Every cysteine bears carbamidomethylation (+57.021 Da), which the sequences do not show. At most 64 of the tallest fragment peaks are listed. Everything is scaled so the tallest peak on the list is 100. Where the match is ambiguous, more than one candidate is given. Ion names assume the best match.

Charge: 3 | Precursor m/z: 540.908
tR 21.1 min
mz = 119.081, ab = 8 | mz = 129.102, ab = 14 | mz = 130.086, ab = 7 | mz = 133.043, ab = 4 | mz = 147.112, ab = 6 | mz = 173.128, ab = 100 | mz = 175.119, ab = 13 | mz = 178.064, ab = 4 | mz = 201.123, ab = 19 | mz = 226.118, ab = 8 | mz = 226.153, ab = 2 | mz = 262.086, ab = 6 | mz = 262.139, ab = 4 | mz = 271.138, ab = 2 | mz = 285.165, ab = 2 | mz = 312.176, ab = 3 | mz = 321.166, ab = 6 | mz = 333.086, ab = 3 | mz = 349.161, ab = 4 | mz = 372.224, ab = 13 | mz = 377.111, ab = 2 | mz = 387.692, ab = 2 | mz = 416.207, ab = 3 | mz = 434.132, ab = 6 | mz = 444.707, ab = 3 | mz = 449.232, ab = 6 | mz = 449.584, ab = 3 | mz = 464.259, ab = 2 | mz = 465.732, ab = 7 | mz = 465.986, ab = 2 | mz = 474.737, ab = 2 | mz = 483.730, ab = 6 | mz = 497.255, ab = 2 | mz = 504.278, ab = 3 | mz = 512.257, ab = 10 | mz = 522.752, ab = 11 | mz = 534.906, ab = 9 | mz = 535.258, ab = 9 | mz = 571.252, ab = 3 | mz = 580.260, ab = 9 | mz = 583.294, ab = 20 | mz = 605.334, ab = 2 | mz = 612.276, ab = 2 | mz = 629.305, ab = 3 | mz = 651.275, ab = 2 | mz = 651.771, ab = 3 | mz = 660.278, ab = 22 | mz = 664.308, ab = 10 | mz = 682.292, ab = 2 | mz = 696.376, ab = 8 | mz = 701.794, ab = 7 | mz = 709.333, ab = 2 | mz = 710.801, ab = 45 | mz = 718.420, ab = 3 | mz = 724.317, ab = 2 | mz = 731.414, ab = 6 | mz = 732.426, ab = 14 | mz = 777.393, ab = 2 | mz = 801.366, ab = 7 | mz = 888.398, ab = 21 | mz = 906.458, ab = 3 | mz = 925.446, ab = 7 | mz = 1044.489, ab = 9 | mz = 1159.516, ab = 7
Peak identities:
129.102	y1-H2O
130.086	y1-NH3
133.043	imm. C(cam)
147.112	y1
173.128	a2
201.123	b2
262.086	int. TC
262.139	y2
333.086	int. CDG
377.111	int. TCD
434.132	int. TCDG
444.707	y6++
504.278	y3
522.752	y8++
534.906	prec-H2O+++
571.252	y9-H2O++
580.260	y9++
651.275	y10-H2O++
651.771	y10-H2O++ iso1
660.278	y10++
664.308	y4
701.794	y11-H2O++
710.801	y11++
801.366	y5
888.398	y6
1044.489	y8
1159.516	y9
Possible identities:
  SLTCDGVSHCK[+114.0429]DK (99%)
Modified residues: a diglycine remnant of ubiquitin on K11
Bond coverage: 10 of 12
From protein: Prolow-density lipoprotein receptor-related protein 1 (Lrp1, Q91ZX7)
Taxon: Mus musculus
Specificity: one end was not made by the enzyme
Order not shown by the fragments: S1-L2, G6-V7

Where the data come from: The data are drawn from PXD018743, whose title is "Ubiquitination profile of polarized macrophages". Sample organism: Mus musculus. Sample conditions: material: macrophages; treatment: vehicle (PBS); extract: K-ε-GG ubiquitin remnant peptide enrichment. Digestion enzyme: trypsin. The peptide ions were fragmented by HCD; the mass spectrometer was Q Exactive.